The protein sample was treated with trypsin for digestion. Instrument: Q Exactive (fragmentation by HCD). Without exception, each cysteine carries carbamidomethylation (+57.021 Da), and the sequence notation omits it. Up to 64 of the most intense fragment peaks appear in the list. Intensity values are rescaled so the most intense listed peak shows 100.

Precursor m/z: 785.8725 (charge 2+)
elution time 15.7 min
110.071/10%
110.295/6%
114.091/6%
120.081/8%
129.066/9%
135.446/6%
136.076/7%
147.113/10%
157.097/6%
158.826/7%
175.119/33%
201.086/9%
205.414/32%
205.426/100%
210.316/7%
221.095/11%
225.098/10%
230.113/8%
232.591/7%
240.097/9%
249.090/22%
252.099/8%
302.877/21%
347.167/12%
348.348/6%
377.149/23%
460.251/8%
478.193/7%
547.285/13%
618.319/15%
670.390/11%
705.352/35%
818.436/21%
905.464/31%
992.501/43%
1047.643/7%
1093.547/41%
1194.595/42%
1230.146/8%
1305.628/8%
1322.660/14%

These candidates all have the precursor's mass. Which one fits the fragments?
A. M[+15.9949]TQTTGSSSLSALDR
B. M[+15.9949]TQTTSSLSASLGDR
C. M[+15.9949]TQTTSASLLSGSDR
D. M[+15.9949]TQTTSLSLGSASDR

Selected: B, M[+15.9949]TQTTSSLSASLGDR.

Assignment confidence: very strong, 99%
Marked peaks: 175.12 = y(1); 347.17 = y(3); 460.25 = y(4); 547.29 = y(5); 618.32 = y(6); 705.35 = y(7); 818.44 = y(8); 905.46 = y(9); 992.50 = y(10); 1093.55 = y(11); 1194.60 = y(12); 1322.66 = y(13); 249.09 = b(2); 377.15 = b(3); 478.19 = b(4); 1305.63 = y(13)-NH3; 221.10 = a(2); 230.11 = TQ internal